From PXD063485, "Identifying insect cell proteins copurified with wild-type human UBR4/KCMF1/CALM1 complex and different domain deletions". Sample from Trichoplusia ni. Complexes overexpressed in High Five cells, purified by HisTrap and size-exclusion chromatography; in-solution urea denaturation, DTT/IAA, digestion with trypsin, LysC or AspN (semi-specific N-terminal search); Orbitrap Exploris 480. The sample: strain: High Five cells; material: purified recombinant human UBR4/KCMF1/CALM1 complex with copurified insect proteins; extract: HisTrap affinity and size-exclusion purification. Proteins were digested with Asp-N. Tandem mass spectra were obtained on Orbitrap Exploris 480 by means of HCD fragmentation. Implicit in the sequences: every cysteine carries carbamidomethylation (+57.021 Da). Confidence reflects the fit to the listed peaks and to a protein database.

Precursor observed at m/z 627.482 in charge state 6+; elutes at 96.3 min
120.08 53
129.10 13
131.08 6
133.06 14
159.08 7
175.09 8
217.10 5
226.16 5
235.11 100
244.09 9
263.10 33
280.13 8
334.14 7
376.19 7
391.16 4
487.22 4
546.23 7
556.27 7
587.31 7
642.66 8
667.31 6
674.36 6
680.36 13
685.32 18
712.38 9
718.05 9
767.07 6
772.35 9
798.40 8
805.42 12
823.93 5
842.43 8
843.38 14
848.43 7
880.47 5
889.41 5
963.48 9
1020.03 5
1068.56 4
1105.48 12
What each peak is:
y1 133.06
y2 280.13
y4 546.23
y16^2 963.48
y16^3 642.66
y17^2 1020.03
y17^3 680.36
y18^3 718.05
y19^3 767.07
y20^3 805.42
b2 263.10
b3 334.14
b9 889.41
b11 1105.48
y3-H2O 391.16
a2 235.11
int(AS-CO) 131.08
int(AS) 159.08
int(PK) 226.16
int(QD) 244.09
int(DFL) 376.19
int(PKGADS) 556.27
imm(F) 120.08
Assignment: DFASPKGADSELQDFLLAEKQKAQFHAQIHEFN, 90%
Formula: C169H251N45O53
Theoretical neutral mass: 3758.8329 Da
Bonds covered: 12 of 32
Source protein: Mitochondrial import inner membrane translocase subunit (LOC113507331, A0A7E5X0K6)
Residues: 6-38
Precursor neutral mass: 3758.848 Da